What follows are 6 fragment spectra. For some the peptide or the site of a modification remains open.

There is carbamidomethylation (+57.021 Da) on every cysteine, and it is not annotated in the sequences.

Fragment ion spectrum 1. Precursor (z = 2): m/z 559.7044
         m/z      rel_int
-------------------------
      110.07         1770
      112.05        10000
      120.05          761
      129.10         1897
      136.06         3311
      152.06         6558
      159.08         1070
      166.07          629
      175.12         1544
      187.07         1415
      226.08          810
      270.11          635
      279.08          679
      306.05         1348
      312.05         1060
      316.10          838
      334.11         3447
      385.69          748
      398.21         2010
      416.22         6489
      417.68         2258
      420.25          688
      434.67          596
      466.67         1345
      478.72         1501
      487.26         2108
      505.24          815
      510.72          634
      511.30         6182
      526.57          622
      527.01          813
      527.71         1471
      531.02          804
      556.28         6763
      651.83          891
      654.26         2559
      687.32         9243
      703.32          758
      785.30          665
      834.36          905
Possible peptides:
1) DAM[+15.9949]MS[+79.9663]APGSR (99%)
Formula: C39H68N13O19PS2
Bond coverage: 6 of 9
Stretches of unproven order: D1-A2, P7-S9
Assignments:
687.32,y7-H3PO4
556.28,y6-H3PO4
416.22,y4
334.11,b3
654.26,y6
417.68,y8-H3PO4(2+)
487.26,y5
398.21,y4-H2O
175.12,y1
527.71,precursor-CH4SO(2+)
187.07,b2
466.67,y8(2+)
159.08,a2
834.36,y8-H3PO4
316.10,b3-H2O
279.08,internal-M[+15.9949]M
785.30,y7
270.11,b3-CH4SO
510.72,precursor-H3PO4(2+)
434.67,y8-CH4SO(2+)

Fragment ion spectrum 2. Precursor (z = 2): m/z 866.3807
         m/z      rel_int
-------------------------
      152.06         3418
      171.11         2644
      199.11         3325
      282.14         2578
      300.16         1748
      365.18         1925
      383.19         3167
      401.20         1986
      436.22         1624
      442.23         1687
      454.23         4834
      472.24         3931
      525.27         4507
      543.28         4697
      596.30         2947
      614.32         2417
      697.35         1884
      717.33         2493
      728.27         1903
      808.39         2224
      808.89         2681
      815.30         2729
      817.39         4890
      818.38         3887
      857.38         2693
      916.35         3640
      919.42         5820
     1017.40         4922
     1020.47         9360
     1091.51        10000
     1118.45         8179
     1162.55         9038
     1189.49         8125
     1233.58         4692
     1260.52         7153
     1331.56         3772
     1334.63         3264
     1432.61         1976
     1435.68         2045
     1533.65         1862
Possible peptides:
1) TPTTAAATTTSS[+79.9663]NANSR (75%)
2) TPTTAAATTTS[+79.9663]SNANSR (15%)
3) TPTTAAATTTSSNANS[+79.9663]R (5%)
Assignments, taking the likeliest candidate:
1091.51,y11-H3PO4
1020.47,y10-H3PO4
1162.55,y12-H3PO4
1118.45,y10
1189.49,y11
1260.52,y12
919.42,y9-H3PO4
1017.40,y9
817.39,precursor-H3PO4(2+)
454.23,b5-H2O
543.28,b6
1233.58,y13-H3PO4
525.27,b6-H2O
472.24,b5
818.38,y8-H3PO4
1331.56,y13
916.35,y8
199.11,b2
1334.63,y14-H3PO4
383.19,b4-H2O
596.30,b7-H2O
815.30,y7
857.38,precursor-H2O(2+)
171.11,a2
282.14,b3-H2O
717.33,y7-H3PO4
614.32,b7
1435.68,y15-H3PO4
401.20,b4
1432.61,y14
728.27,y6
697.35,b8-H2O
1533.65,y15
300.16,b3
442.23,internal-PTTAA

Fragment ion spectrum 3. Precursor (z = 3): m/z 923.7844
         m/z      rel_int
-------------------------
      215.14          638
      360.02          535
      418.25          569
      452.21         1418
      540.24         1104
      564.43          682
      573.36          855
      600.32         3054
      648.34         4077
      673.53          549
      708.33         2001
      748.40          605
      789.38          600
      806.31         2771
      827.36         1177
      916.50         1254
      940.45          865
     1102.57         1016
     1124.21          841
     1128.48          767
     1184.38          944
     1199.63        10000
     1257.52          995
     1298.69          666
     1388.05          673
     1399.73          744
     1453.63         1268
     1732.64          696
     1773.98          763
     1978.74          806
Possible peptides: no confident match

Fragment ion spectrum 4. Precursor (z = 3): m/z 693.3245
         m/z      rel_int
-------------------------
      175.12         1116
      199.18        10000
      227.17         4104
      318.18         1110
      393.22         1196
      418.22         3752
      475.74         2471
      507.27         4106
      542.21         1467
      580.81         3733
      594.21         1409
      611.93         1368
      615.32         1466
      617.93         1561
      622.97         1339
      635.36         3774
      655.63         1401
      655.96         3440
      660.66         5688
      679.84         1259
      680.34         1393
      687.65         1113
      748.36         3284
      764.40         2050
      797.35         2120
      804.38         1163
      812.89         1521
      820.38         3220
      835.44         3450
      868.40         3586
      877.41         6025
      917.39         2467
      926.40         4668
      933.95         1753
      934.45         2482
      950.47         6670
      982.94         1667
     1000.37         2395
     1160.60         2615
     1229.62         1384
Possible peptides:
1) IIEEHES[+79.9663]PIDAEKNFAR (99%)
Formula: C87H137N24O33P
Bond coverage: 11 of 16
Stretches of unproven order: H5-S7, P8-I9, F15-A16
Assignments:
199.18,a2
950.47,y8
877.41,y15-H3PO4(2+)
660.66,precursor-H3PO4(3+)
926.40,y15(2+)
507.27,y4
227.17,b2
635.36,y5
418.22,y7(2+)
580.81,y10(2+)
835.44,y7
748.36,y13-H3PO4(2+)
820.38,b7-H3PO4
1160.60,y10
934.45,y16-H3PO4(2+) isotope
475.74,y8(2+)
917.39,y15-H2O(2+)
797.35,y13(2+)
764.40,y6
933.95,y16-H3PO4(2+)
982.94,y16(2+)
617.93,y15(3+)
812.89,y14-H3PO4(2+)
615.32,y11-H3PO4(2+)
655.63,y16(3+)
680.34,y12-H3PO4(2+) isotope
1229.62,y11-H3PO4
679.84,y12-H3PO4(2+)
393.22,y3
175.12,y1
687.65,precursor-NH3(3+)
318.18,y5(2+)

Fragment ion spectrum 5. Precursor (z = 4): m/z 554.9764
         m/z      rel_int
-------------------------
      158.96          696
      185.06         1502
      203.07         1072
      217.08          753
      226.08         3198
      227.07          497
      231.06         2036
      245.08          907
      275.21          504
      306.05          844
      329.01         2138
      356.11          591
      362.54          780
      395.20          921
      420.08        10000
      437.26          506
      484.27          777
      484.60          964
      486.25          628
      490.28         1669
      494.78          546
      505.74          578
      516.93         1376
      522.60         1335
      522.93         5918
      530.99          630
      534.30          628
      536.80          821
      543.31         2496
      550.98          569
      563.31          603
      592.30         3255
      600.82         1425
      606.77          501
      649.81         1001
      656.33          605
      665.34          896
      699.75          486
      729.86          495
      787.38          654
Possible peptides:
1) DDADEDEEDPDTRSS[+79.9663]GKKK (40%)
2) DDADEDEEDPDTRS[+79.9663]SGKKK (40%)
3) DDADEDEEDPDT[+79.9663]RSSGKKK (20%)
Assignments, taking the likeliest candidate:
592.30,y10(2+)
543.31,y10-H3PO4(2+)
231.06,b2
600.82,y11-H3PO4(2+)
203.07,a2
649.81,y11(2+)
395.20,y10(3+)
665.34,y12-H3PO4(2+)
787.38,y14-H3PO4(2+)
486.25,y8(2+)
494.78,y9-H3PO4(2+)
437.26,y8-H3PO4(2+)
275.21,y2
729.86,y13-H3PO4(2+)

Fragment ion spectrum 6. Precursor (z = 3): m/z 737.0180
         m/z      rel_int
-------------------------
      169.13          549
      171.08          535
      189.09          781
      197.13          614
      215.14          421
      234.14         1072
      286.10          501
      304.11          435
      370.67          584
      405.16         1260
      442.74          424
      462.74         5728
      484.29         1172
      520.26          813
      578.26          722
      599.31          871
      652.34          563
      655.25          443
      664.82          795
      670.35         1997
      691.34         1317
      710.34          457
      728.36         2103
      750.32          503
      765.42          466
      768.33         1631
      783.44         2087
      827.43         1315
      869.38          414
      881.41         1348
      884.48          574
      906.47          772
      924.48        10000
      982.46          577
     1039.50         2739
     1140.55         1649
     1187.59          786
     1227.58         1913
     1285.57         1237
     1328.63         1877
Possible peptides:
1) ASKS[+79.9663]NSLITSTDPVEDHISK (45%)
2) AS[+79.9663]KSNSLITSTDPVEDHISK (45%)
3) ASKSNS[+79.9663]LITSTDPVEDHISK (10%)
Assignments, taking the likeliest candidate:
924.48,y8
462.74,y8(2+)
1039.50,y9
728.36,y6
783.44,b8-H3PO4
670.35,b7-H3PO4
1227.58,y11
1328.63,y12
1140.55,y10
768.33,b7
881.41,b8
691.34,internal-PVEDHI
827.43,y7
405.16,internal-TSTD
1285.57,b12
484.29,y4
234.14,y2
599.31,y5
520.26,y9(2+)
664.82,y12(2+)
1187.59,b12-H3PO4
189.09,internal-TS
906.47,y8-H2O
578.26,internal-PVEDH
197.13,internal-PV
982.46,b9
884.48,b9-H3PO4
169.13,internal-PV-CO
171.08,internal-TS-H2O
750.32,b7-H2O
286.10,internal-STD-H2O
710.34,y6-H2O
655.25,b6
304.11,internal-STD
442.74,b9-H3PO4(2+)
215.14,internal-IT

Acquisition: Species in the dataset: Saccharomyces cerevisiae and Homo sapiens. The instrument was Orbitrap Fusion Lumos.